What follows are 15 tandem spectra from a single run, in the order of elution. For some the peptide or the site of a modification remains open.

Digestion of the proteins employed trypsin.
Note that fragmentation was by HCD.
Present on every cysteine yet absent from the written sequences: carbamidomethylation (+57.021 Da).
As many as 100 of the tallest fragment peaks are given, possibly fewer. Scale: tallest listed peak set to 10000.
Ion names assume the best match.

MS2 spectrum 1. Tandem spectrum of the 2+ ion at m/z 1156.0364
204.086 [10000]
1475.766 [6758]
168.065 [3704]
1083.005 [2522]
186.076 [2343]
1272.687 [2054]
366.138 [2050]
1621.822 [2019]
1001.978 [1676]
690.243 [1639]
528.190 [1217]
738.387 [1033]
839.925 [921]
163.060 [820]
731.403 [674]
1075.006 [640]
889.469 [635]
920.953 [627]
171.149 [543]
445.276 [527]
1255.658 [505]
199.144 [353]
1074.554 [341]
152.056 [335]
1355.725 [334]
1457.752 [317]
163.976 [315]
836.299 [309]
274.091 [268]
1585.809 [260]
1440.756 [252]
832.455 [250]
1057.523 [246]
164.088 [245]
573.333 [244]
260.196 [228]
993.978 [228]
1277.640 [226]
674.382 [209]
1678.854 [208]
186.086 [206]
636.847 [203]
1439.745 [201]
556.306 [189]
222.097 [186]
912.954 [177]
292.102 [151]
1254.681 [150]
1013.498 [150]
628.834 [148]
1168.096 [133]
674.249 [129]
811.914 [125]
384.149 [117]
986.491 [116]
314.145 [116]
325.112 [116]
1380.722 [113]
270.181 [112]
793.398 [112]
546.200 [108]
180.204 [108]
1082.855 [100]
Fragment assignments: 260.196: y2 +LK; 445.276: y4 +GQ; 573.333: y5 +Q; 674.382: y6 +T; 731.403: y7 +G; 832.455: y8 +T; 889.469: y9 +G; 1074.554: y11 +AN; 199.144: b2 +VV; 270.181: b3 +A; 1013.498: b11; 556.306: y5-NH3; 986.491: y10-NH3; 1057.523: y11-NH3; 171.149: a2; 168.065: oxonium HexNAc-2H2O; 186.076: oxonium HexNAc-H2O; 204.086: oxonium HexNAc; 366.138: oxonium HexHexNAc; 528.190: oxonium Hex2HexNAc; 636.847: Y0^2; 738.387: Y1^2; 839.925: Y2^2; 912.954: Y2+Fuc^2; 920.953: Y3^2; 1001.978: Y4^2; 1083.005: Y5^2; 1272.687: Y0; 1475.766: Y1; 1621.822: Y1+Fuc; 1678.854: Y2; 186.086: internal AN; 314.145: internal QGQ
Putative peptide: VVANGTGTQGQLK plus an N-glycan near 1038 Da; its composition is open
Confidence in the match: 90%
Precursor neutral mass: 2310.058 Da

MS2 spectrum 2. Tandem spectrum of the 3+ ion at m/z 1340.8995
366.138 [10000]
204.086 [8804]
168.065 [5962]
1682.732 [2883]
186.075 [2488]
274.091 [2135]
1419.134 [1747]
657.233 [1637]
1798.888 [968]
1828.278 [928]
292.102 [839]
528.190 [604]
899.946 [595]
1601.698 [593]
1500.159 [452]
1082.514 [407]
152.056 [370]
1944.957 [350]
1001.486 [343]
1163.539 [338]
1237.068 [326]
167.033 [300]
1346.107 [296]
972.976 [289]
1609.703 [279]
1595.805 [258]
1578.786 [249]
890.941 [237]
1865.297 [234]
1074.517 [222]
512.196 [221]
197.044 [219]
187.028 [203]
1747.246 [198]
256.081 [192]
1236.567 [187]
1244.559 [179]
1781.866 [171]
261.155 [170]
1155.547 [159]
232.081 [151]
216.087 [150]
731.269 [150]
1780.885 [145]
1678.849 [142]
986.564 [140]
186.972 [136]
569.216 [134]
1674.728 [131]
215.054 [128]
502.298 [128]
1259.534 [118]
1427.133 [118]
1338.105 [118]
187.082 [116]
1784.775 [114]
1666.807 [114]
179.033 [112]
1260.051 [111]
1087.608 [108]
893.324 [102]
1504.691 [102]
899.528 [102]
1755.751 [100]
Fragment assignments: 261.155: y2 +NK; 502.298: y4 +QI; 899.528: y9; 986.564: y10 +S; 1087.608: y11 +T; 168.065: oxonium HexNAc-2H2O; 186.075: oxonium HexNAc-H2O; 204.086: oxonium HexNAc; 274.091: oxonium NeuAc-H2O; 292.102: oxonium NeuAc; 366.138: oxonium HexHexNAc; 512.196: oxonium HexHexNAcFuc; 528.190: oxonium Hex2HexNAc; 657.233: oxonium HexHexNAcNeuAc; 899.946: Y1^2; 972.976: Y1+Fuc^2; 1001.486: Y2^2; 1074.517: Y2+Fuc^2; 1082.514: Y3^2; 1163.539: Y4^2; 1244.559: Y5^2; 1595.805: Y0; 1798.888: Y1; 1944.957: Y1+Fuc
Putative peptide: EAGN[Glycan:HexNAc5Hex6Fuc1NeuAc1]HTSGAGLVQINK
Confidence in the match: 90%
Chemical formula: C159H262N28O91
Precursor neutral mass: 4019.677 Da
Residues whose order the peaks leave open: E1-H5, G8-V12, Q13-I14, N15-K16

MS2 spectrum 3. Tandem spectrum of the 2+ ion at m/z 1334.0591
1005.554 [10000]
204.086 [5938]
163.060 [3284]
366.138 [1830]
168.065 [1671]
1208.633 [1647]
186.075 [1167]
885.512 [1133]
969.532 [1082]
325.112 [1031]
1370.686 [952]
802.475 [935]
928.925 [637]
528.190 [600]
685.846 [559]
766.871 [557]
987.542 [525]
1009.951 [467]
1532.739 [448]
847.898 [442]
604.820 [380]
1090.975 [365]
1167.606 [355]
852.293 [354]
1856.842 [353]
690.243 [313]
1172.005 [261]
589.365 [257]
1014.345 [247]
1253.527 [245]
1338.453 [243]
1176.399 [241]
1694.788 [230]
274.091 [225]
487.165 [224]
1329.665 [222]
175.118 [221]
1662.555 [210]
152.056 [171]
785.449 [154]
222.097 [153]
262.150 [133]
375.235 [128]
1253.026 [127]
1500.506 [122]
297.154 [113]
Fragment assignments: 175.118: y1 +R; 262.150: y2 +S; 375.235: y3 +L; 589.365: y5 +TL; 297.154: b3-H2O; 168.065: oxonium HexNAc-2H2O; 186.075: oxonium HexNAc-H2O; 204.086: oxonium HexNAc; 366.138: oxonium HexHexNAc; 528.190: oxonium Hex2HexNAc; 604.820: Y2^2; 685.846: Y3^2; 766.871: Y4^2; 802.475: Y0; 847.898: Y5^2; 1005.554: Y1; 1208.633: Y2; 1370.686: Y3; 1532.739: Y4; 1694.788: Y5
Putative peptide: N[Glycan:HexNAc2Hex9]VTLLSR
Confidence in the match: 90%
Chemical formula: C104H179N13O66
Precursor neutral mass: 2666.104 Da
Residues whose order the peaks leave open: N1-V2, T3-L4

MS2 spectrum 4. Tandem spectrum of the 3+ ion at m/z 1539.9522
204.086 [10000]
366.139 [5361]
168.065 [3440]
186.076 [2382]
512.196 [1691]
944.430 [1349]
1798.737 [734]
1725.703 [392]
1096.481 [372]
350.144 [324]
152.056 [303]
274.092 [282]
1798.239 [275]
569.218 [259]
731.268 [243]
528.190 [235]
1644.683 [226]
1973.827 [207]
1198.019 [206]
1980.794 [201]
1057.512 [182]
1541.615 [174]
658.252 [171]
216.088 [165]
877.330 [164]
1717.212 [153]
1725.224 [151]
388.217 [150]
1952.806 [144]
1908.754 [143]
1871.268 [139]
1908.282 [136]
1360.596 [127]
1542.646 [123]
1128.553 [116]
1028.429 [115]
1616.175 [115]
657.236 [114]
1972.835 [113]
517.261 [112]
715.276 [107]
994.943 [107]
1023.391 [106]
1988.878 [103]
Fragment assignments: 388.217: y4; 517.261: y5 +E; 944.430: y9; 1057.512: y10 +L; 1128.553: y11 +A; 1028.429: b9-NH3; 168.065: oxonium HexNAc-2H2O; 186.076: oxonium HexNAc-H2O; 204.086: oxonium HexNAc; 366.139: oxonium HexHexNAc; 512.196: oxonium HexHexNAcFuc; 528.190: oxonium Hex2HexNAc; 994.943: Y0^2; 1096.481: Y1^2; 1198.019: Y2^2; 1988.878: Y0
Putative peptide: WNNTGCQALPSQDEGPSK with an N-glycan of about 2629 Da, composition not settled
Confidence in the match: 90%
Precursor neutral mass: 4616.835 Da

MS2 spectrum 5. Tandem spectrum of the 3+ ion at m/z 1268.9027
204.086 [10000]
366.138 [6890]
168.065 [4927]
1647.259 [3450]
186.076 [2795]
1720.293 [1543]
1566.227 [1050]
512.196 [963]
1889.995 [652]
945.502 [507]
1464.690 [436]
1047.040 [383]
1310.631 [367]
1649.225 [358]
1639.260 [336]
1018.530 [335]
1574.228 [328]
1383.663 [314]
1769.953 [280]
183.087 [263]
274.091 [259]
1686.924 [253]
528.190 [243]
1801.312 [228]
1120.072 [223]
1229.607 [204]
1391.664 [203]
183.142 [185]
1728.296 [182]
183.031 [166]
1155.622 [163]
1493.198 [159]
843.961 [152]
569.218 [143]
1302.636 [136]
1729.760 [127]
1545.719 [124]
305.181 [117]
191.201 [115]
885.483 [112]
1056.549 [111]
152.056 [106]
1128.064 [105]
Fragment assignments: 305.181: y3 +SAK; 1056.549: b10; 1155.622: b11 +V; 168.065: oxonium HexNAc-2H2O; 186.076: oxonium HexNAc-H2O; 204.086: oxonium HexNAc; 366.138: oxonium HexHexNAc; 512.196: oxonium HexHexNAcFuc; 528.190: oxonium Hex2HexNAc; 843.961: Y0^2; 945.502: Y1^2; 1018.530: Y1+Fuc^2; 1047.040: Y2^2; 1120.072: Y2+Fuc^2; 1128.064: Y3^2; 1686.924: Y0; 1889.995: Y1
Putative peptide: VTVRPGESVMVNISAK plus an N-glycan near 2118 Da; its composition is open
Confidence in the match: 90%
Precursor neutral mass: 3803.686 Da

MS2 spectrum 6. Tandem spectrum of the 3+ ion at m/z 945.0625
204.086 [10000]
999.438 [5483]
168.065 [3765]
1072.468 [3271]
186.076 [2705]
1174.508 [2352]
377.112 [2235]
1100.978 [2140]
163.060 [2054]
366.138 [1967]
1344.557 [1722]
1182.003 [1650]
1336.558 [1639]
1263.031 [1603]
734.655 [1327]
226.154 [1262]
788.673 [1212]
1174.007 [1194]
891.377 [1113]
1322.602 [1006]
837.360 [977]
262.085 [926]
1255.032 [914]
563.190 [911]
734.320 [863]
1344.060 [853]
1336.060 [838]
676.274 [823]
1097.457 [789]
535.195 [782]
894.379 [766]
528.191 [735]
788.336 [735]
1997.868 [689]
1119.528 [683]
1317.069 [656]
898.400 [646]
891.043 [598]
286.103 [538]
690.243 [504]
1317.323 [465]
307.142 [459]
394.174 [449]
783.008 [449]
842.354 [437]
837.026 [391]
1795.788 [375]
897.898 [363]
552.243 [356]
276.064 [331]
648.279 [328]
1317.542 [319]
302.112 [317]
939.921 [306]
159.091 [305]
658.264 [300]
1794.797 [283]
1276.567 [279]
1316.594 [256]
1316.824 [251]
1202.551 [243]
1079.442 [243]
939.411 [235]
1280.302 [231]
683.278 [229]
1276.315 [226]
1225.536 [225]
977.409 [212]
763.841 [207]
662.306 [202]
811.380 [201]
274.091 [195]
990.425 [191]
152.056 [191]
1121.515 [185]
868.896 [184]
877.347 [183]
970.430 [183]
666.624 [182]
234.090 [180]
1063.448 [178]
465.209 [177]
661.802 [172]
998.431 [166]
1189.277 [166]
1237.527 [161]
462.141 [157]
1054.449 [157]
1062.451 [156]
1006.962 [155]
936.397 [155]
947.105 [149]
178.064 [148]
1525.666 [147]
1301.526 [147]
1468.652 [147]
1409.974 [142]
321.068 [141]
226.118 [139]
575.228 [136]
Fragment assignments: 307.142: y2 +CK; 394.174: y3 +S; 465.209: y4 +A; 552.243: y5 +S; 683.278: y6 +M; 894.379: y8 +PN; 1119.528: y10 +PK; 262.085: b2 +TC; 377.112: b3 +D; 563.190: b4 +W; 676.274: b5 +L; 877.347: y8-NH3; 658.264: b5-H2O; 1225.536: b10-H2O; 234.090: a2; 535.195: a4; 648.279: a5; 168.065: oxonium HexNAc-2H2O; 186.076: oxonium HexNAc-H2O; 204.086: oxonium HexNAc; 366.138: oxonium HexHexNAc; 528.191: oxonium Hex2HexNAc; 666.624: Y1^3; 734.320: Y2^3; 783.008: Y2+Fuc^3; 788.336: Y3^3; 842.354: Y4^3; 897.898: Y0^2; 999.438: Y1^2; 1072.468: Y1+Fuc^2; 1100.978: Y2^2; 1174.007: Y2+Fuc^2; 1182.003: Y3^2; 1263.031: Y4^2; 1344.060: Y5^2; 1794.797: Y0; 1997.868: Y1; 226.154: internal PK; 276.064: internal CD; 302.112: internal DW; 462.141: internal CDW; 575.228: internal CDWL; 159.091: imm W; 734.655: Y2^3 M+1; 788.673: Y3^3 M+1; 898.400: Y0^2 M+1; 1174.508: Y2+Fuc^2 M+1; 1344.557: Y5^2 M+1; 1795.788: Y0 M+1
Putative peptide: TCDWLPKPN[Glycan:HexNAc2Hex3Fuc1]MSASCK
Confidence in the match: 90%
Chemical formula: C115H185N23O53S3
Precursor neutral mass: 2832.166 Da
Residues whose order the peaks leave open: T1-C2, P6-K7, P8-N9, C14-K15

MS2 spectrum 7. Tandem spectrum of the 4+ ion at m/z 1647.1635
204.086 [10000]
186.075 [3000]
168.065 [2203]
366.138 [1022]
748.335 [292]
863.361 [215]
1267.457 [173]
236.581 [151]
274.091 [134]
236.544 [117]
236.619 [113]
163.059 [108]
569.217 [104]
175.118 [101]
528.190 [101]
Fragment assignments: none made
Putative peptide: none found
Precursor neutral mass: 6584.625 Da

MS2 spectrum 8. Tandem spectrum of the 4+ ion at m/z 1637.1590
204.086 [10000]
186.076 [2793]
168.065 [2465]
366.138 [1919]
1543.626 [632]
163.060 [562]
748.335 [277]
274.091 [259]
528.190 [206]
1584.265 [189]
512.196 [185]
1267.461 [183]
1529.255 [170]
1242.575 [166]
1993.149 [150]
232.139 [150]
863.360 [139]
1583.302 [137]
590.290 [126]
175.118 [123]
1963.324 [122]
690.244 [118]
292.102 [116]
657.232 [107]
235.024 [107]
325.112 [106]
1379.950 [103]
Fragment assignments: none made
Putative peptide: unidentified
Precursor neutral mass: 6544.607 Da

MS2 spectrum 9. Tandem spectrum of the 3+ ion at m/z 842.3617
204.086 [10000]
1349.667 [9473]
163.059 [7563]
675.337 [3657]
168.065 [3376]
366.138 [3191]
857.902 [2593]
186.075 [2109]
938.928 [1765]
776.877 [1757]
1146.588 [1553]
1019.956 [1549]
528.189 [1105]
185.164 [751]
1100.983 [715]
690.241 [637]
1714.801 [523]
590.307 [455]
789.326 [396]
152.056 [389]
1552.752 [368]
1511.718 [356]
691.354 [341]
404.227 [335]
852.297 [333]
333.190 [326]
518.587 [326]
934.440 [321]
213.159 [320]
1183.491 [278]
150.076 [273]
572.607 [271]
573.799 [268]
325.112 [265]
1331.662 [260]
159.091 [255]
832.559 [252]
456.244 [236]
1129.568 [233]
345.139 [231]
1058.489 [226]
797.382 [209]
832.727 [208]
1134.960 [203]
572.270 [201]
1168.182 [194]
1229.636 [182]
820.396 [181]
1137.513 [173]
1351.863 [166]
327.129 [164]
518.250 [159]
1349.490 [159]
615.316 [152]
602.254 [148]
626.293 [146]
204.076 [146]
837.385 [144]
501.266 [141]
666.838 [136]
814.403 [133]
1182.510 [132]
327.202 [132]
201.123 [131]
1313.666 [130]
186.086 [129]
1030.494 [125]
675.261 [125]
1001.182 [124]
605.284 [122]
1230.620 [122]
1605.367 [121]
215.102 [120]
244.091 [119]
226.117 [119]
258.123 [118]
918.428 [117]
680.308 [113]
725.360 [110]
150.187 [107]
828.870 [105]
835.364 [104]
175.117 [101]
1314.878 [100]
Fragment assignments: 333.190: y2 +WK; 404.227: y3 +A; 590.307: y4 +W; 691.354: y5 +T; 820.396: y6 +E; 934.440: y7 +N; 213.159: b2 +VI; 327.202: b3 +N; 456.244: b4 +E; 814.403: b7 +TWA; 1030.494: y8-NH3; 725.360: b6-H2O; 797.382: b7-NH3; 185.164: a2; 168.065: oxonium HexNAc-2H2O; 186.075: oxonium HexNAc-H2O; 204.086: oxonium HexNAc; 366.138: oxonium HexHexNAc; 518.250: Y2^3; 528.189: oxonium Hex2HexNAc; 572.270: Y3^3; 573.799: Y0^2; 626.293: Y4^3; 675.337: Y1^2; 680.308: Y5^3; 776.877: Y2^2; 857.902: Y3^2; 938.928: Y4^2; 1019.956: Y5^2; 1146.588: Y0; 1349.667: Y1; 1552.752: Y2; 1714.801: Y3; 244.091: internal NE; 258.123: internal WA; 327.129: internal NET-H2O; 345.139: internal NET; 159.091: imm W; 572.607: Y3^3 M+1
Putative peptide: VIN[Glycan:HexNAc2Hex6]ETWAWK
Confidence in the match: 90%
Chemical formula: C107H165N15O54
Precursor neutral mass: 2524.063 Da
Residues whose order the peaks leave open: V1-I2, W8-K9

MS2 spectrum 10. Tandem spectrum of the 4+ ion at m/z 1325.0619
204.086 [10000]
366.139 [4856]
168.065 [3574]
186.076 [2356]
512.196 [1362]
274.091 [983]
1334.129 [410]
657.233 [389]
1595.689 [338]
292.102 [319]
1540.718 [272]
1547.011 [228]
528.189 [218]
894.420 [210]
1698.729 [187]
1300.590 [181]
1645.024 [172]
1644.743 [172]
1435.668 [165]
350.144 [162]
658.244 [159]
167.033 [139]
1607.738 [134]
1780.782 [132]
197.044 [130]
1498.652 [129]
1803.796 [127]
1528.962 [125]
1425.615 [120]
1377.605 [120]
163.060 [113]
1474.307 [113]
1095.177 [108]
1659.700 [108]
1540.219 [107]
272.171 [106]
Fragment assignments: none made
Putative peptide: not identified
Precursor neutral mass: 5296.218 Da

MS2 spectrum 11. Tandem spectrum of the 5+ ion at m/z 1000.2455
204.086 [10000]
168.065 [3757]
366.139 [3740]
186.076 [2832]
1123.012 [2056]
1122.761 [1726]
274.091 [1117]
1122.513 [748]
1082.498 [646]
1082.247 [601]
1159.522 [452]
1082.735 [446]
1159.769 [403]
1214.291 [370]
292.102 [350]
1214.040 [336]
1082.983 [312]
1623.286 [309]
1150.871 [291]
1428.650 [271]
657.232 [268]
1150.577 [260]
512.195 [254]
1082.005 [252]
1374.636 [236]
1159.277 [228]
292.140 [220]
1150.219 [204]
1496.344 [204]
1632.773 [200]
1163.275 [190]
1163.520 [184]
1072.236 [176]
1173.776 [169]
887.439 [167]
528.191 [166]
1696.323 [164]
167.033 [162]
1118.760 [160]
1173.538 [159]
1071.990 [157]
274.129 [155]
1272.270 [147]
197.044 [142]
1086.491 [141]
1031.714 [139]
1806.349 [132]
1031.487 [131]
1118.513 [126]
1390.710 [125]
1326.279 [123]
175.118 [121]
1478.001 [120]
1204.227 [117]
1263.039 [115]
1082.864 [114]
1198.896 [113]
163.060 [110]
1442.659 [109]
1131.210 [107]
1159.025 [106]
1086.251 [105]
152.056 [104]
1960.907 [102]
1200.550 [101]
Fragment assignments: none made
Putative peptide: none found
Precursor neutral mass: 4996.191 Da

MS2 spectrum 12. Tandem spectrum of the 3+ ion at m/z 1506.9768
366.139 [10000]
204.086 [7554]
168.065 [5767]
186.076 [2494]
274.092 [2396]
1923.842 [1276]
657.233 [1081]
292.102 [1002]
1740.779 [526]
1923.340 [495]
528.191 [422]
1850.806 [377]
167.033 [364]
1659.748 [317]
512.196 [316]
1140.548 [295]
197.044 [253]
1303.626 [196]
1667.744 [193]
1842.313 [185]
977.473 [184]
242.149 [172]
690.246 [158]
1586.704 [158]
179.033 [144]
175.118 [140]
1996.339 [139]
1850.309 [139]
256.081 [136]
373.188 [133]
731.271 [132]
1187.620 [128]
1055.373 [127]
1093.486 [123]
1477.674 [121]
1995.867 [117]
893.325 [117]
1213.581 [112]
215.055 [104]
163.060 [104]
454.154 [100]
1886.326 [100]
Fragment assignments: 175.118: y1 +R; 242.149: b2 +IQ; 373.188: b3 +M; 977.473: b9; 1187.620: b11 +PL; 168.065: oxonium HexNAc-2H2O; 186.076: oxonium HexNAc-H2O; 204.086: oxonium HexNAc; 366.139: oxonium HexHexNAc; 512.196: oxonium HexHexNAcFuc; 528.191: oxonium Hex2HexNAc; 1140.548: Y1^2; 1213.581: Y1+Fuc^2
Putative peptide: IQMLSFAGEPLPQNSSMAR plus an N-glycan near 2442 Da; its composition is open
Confidence in the match: 90%
Precursor neutral mass: 4517.909 Da

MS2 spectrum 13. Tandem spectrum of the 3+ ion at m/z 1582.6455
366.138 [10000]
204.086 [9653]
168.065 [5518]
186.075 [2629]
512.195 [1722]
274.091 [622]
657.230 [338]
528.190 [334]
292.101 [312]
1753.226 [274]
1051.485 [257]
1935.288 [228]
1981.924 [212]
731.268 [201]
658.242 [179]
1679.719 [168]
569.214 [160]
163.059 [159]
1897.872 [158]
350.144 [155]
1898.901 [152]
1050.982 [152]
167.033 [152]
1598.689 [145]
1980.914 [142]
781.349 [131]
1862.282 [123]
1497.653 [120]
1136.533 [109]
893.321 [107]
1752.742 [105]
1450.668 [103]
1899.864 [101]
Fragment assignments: 781.349: y6; 1136.533: y9 +NQI; 1450.668: y11 +QW; 168.065: oxonium HexNAc-2H2O; 186.075: oxonium HexNAc-H2O; 204.086: oxonium HexNAc; 366.138: oxonium HexHexNAc; 512.195: oxonium HexHexNAcFuc; 528.190: oxonium Hex2HexNAc; 1050.982: Y1^2; 1897.872: Y0; 1051.485: Y1^2 M+1
Putative peptide: NFSVQWNQIFSENER with an N-glycan of about 2848 Da, composition not settled
Confidence in the match: 90%
Precursor neutral mass: 4744.915 Da

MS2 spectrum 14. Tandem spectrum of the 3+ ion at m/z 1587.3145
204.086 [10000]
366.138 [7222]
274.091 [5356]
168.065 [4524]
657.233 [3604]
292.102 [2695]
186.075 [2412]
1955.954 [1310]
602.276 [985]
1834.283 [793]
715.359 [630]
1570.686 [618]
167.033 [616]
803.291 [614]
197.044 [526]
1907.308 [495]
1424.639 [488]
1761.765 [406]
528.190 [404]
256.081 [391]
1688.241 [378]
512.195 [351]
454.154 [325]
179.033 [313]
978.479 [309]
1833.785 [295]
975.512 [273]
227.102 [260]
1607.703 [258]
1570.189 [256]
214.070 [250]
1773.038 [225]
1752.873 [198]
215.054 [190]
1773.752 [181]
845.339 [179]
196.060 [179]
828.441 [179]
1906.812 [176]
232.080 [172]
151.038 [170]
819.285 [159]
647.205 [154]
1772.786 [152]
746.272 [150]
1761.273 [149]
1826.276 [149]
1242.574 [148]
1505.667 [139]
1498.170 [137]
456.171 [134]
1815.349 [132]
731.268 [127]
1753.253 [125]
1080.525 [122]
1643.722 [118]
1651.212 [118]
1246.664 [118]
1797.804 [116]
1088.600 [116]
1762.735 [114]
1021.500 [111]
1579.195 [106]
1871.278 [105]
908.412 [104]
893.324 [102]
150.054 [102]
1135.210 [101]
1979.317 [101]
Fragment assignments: 602.276: y5; 715.359: y6 +L; 828.441: y7 +I; 975.512: y8 +F; 1088.600: y9 +L; 1246.664: y11 +SA; 908.412: b9-NH3; 1021.500: b10-NH3; 168.065: oxonium HexNAc-2H2O; 186.075: oxonium HexNAc-H2O; 204.086: oxonium HexNAc; 274.091: oxonium NeuAc-H2O; 292.102: oxonium NeuAc; 366.138: oxonium HexHexNAc; 512.195: oxonium HexHexNAcFuc; 528.190: oxonium Hex2HexNAc; 657.233: oxonium HexHexNAcNeuAc; 978.479: Y1^2; 1752.873: Y0; 1955.954: Y1; 456.171: internal PDQD
Putative peptide: YTGN[Glycan:HexNAc5Hex6Fuc1NeuAc3]ASALFILPDQDK
Confidence in the match: 90%
Chemical formula: C194H307N27O109
Precursor neutral mass: 4758.922 Da
Residues whose order the peaks leave open: Y1-A5, S6-A7, P12-K16

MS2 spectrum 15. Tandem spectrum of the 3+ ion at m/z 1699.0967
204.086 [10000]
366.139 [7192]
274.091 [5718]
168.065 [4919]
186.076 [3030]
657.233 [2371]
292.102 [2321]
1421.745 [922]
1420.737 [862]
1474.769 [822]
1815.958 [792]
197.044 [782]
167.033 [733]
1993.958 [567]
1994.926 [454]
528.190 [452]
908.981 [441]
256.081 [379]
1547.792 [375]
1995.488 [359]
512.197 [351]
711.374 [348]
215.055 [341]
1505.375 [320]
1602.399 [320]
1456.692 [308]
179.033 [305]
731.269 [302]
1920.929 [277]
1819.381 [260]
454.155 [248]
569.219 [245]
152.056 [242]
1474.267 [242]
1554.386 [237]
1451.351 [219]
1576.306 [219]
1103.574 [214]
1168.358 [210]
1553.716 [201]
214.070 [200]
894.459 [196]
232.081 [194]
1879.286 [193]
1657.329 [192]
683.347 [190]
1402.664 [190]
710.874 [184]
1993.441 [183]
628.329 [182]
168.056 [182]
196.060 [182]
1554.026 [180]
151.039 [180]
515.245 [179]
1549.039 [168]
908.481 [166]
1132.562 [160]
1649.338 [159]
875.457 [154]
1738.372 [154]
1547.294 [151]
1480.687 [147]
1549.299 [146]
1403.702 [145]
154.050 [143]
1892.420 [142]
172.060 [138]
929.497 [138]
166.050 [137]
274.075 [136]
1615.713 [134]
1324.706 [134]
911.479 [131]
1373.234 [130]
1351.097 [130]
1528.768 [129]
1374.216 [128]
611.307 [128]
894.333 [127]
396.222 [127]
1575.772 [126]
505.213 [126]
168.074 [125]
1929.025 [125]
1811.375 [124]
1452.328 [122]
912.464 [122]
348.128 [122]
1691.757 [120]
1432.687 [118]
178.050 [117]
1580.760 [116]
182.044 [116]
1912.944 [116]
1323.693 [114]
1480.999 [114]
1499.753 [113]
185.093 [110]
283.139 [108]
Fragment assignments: 683.347: y6; 1323.693: y12; 1420.737: y13 +P; 710.874: y13^2; 1815.958: y17; 908.481: y17^2; 1929.025: y18 +I; 515.245: b5; 628.329: b6 +I; 929.497: b9 +TSI; 1324.706: b13; 1421.745: b14 +P; 1403.702: y13-NH3; 611.307: b6-NH3; 711.374: b7-H2O; 911.479: b9-H2O; 912.464: b9-NH3; 168.065: oxonium HexNAc-2H2O; 186.076: oxonium HexNAc-H2O; 204.086: oxonium HexNAc; 274.091: oxonium NeuAc-H2O; 292.102: oxonium NeuAc; 366.139: oxonium HexHexNAc; 512.197: oxonium HexHexNAcFuc; 528.190: oxonium Hex2HexNAc; 657.233: oxonium HexHexNAcNeuAc; 1474.267: Y1^2; 1547.294: Y1+Fuc^2; 185.093: internal PS; 283.139: internal PQG; 396.222: internal IPQG; 1474.769: Y1^2 M+1; 1547.792: Y1+Fuc^2 M+1
Putative peptide: IADTN[Glycan:HexNAc4Hex5Fuc1NeuAc2]ITSIPQGLPPSLTELHLDGNK
Confidence in the match: 90%
Chemical formula: C210H344N38O106
Precursor neutral mass: 5094.268 Da
Residues whose order the peaks leave open: I1-N5, T7-S8, P10-L13, P15-L20, H21-K26